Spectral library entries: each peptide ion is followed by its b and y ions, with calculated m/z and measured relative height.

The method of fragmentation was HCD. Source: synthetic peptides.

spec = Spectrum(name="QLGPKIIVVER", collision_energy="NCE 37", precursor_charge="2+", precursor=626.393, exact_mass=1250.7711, Mz=np.array([175.119, 242.150, 299.171, 304.162, 403.230, 428.784, 477.311, 502.298, 505.821, 562.364, 615.382, 637.403, 728.466, 750.487, 856.561, 953.614, 1010.636, 1123.720]), height=np.array([54, 12, 8, 8, 15, 4, 11, 36, 25, 14, 100, 2, 85, 1, 22, 39, 100, 4]), assignment=["y1", "b2", "b3", "y2", "y3", "y7(2+)", "y8(2+)", "y4", "y9(2+)", "y10(2+)", "y5", "b6", "y6", "b7", "y7", "y8", "y9", "y10"])

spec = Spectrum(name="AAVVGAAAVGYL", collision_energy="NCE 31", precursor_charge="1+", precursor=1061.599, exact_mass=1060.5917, Mz=np.array([143.081, 242.150, 295.165, 341.218, 352.187, 398.240, 451.255, 469.277, 522.292, 540.314, 593.329, 611.351, 710.420, 767.441]), height=np.array([2, 30, 5, 14, 5, 27, 7, 72, 8, 100, 12, 89, 10, 7]), assignment=["b2", "b3", "y2", "b4", "y3", "b5", "y4", "b6", "y5", "b7", "y6", "b8", "b9", "b10"])

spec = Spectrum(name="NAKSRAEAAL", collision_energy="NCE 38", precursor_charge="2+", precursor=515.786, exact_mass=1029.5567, Mz=np.array([132.102, 186.087, 203.139, 274.176, 314.680, 379.201, 401.214, 414.720, 423.246, 450.238, 458.764, 557.315, 628.353, 630.357, 717.389, 757.395, 828.432, 845.484, 899.469, 916.521]), height=np.array([50, 18, 27, 2, 1, 20, 7, 20, 16, 10, 10, 5, 3, 10, 100, 28, 32, 88, 22, 18]), assignment=["y1", "b2", "y2", "y3", "b6(2+)", "b7(2+)", "b4", "b8(2+)", "y8(2+)", "b9(2+)", "y9(2+)", "b5", "b6", "y6", "y7", "b7", "b8", "y8", "b9", "y9"])